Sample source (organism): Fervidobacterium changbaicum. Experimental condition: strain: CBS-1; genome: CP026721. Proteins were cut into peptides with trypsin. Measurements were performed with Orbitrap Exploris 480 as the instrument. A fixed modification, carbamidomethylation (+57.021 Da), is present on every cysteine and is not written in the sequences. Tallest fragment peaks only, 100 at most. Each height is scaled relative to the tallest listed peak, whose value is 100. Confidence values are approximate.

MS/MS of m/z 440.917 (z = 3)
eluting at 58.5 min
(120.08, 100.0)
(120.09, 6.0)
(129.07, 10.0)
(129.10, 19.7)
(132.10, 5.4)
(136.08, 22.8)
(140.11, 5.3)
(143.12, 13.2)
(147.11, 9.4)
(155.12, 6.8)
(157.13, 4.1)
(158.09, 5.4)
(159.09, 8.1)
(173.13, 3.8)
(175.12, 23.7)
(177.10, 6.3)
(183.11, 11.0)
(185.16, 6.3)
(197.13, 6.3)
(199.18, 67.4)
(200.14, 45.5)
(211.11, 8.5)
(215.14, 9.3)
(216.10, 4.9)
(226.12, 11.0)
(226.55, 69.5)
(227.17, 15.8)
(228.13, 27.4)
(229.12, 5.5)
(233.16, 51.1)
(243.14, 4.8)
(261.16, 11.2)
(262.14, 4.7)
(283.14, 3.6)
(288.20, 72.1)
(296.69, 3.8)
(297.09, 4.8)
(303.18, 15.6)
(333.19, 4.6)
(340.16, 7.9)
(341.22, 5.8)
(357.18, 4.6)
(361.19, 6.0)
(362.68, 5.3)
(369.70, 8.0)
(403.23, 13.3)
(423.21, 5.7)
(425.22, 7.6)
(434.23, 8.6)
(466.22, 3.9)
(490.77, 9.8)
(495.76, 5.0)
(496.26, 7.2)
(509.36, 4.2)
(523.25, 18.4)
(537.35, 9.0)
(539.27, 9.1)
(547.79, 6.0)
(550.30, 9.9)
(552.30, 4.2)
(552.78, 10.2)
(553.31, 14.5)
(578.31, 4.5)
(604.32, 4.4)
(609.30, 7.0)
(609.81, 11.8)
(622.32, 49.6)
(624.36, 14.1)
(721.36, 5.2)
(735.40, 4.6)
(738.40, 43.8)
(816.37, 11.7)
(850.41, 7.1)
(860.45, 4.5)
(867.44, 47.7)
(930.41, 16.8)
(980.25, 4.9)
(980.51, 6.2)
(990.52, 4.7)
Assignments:
175.12 → y1
303.18 → y2
553.31 → y4
624.36 → y5
738.40 → y6
369.70 → y6^2
867.44 → y7
434.23 → y7^2
490.77 → y8^2
547.79 → y9^2
604.32 → y10^2
227.17 → b2
341.22 → b3
158.09 → y1-NH3
423.21 → y3-NH3
721.36 → y6-NH3
361.19 → y6-NH3^2
850.41 → y7-NH3
425.22 → y7-H2O^2
539.27 → y9-NH3^2
199.18 → a2
357.18 → internal NLE
Candidate: LLNLENALHQR
Estimated confidence: high
Modifications: none
Elemental formula: C57H97N19O17
Theoretical neutral mass: 1319.7310 Da
Bonds covered: 9 of 10
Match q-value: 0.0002
Source protein: ATP-dependent Clp protease ATP-binding subunit (CBS1_00650, A0ABX5QPS3)
Species: Fervidobacterium changbaicum
Observed mass: 1319.729 Da